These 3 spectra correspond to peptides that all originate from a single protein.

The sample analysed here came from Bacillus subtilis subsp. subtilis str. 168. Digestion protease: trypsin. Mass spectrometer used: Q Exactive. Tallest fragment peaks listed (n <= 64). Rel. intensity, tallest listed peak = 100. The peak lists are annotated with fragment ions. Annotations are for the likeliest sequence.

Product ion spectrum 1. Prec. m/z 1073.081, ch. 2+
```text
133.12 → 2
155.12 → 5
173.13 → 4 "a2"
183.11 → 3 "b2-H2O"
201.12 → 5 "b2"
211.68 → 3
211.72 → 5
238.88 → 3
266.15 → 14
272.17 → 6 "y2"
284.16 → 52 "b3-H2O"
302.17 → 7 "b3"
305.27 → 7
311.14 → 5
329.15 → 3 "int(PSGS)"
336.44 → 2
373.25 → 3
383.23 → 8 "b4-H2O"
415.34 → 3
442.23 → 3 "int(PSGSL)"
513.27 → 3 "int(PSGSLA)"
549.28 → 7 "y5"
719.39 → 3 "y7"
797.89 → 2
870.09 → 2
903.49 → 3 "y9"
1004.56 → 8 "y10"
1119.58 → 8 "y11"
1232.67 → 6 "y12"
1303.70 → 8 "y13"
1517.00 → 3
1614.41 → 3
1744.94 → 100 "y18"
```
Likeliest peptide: ISTVPSGSLALDTALGIGGYPR [0.99]

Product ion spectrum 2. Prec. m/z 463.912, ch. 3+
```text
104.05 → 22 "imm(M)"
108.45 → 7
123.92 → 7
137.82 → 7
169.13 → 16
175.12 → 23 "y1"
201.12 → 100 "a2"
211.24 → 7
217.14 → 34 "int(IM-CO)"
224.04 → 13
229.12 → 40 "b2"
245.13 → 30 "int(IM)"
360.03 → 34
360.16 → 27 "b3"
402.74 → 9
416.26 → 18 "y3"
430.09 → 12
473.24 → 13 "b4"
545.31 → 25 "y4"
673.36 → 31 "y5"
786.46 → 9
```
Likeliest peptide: DIMLMIQEQIR [0.99]

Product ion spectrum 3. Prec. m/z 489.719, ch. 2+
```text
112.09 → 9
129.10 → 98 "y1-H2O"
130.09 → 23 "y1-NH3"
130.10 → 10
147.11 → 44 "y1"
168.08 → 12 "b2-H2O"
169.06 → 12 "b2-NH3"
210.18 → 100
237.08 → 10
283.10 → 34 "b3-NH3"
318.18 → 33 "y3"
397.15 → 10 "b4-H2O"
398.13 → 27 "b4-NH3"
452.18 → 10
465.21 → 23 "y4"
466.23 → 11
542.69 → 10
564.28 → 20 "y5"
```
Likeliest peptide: QGNDVM[+15.9949]GNK [0.99]

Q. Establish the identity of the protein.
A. Protein RecA (recA, P16971).

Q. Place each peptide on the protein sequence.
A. ISTVPSGSLALDTALGIGGYPR (35-56), QGNDVMGNK (231-239), DIMLMIQEQIR (312-322).

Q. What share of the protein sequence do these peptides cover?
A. Together they cover 42 out of 348 residues (12%).